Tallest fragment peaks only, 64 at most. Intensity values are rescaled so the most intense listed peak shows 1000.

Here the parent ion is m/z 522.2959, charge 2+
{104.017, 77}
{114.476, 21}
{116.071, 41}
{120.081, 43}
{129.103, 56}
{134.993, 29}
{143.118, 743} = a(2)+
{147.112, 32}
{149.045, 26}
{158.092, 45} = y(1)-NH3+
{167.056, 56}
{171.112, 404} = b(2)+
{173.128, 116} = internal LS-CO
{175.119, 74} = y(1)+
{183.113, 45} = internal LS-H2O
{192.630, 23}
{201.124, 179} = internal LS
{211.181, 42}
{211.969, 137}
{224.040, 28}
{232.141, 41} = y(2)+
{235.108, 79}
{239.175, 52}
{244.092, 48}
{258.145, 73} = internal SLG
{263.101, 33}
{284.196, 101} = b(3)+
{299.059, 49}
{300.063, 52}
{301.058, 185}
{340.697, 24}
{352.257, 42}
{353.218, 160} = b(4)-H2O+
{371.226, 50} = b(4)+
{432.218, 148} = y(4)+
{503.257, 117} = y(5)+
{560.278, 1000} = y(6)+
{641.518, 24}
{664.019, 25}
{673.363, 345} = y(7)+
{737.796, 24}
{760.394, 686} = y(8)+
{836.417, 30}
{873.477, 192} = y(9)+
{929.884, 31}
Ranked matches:
#1 GILSLGAGE[Methyl]GR: 0.90
Chemical formula: C44H78N14O15
Calculated monoisotopic mass: 1042.5771 Da
Precursor error: +0.1 ppm
Intensity explained: 78%
Protein match: Surfactin synthase subunit 1 (srfAA, P27206)
Residues: 1546-1556
Residues whose order the peaks leave open: G1-I2, G8-E9

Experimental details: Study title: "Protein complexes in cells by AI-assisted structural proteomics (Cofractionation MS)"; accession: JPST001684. Sample from Bacillus subtilis subsp. subtilis str. 168. Conditions of this sample: strain: 168. The enzyme used for digestion was trypsin. Data acquired on Q Exactive.